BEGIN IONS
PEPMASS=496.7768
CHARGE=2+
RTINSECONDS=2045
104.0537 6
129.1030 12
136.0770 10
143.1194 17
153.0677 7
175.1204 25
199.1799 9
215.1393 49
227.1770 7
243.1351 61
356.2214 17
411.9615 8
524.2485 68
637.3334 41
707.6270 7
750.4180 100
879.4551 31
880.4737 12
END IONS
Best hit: LELLSFDR
Confidence in the match: 0.99
Runners-up: none
Modifications: none
Elemental formula: C45H73N11O14
Monoisotopic mass: 991.5338 Da
Share of listed intensity explained: 84%
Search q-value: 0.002
Source protein: Putrescine aminotransferase (SAMN02745219_02967, A0A1M6KTR8)
Residues: 45-52
Order taken from the database: S5-D7
Fragment assignments: 175.1204 -> y1 | 524.2485 -> y4 | 637.3334 -> y5 | 750.4180 -> y6 | 879.4551 -> y7 | 243.1351 -> b2 | 356.2214 -> b3 | 215.1393 -> a2 | 199.1799 -> internal LL-28 | 227.1770 -> internal LL

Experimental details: Species of origin: Desulfofundulus sp. TPOSR. Proteins were proteolysed with trypsin. The fragmentation method was HCD, and the measurements were made on Orbitrap Exploris 480.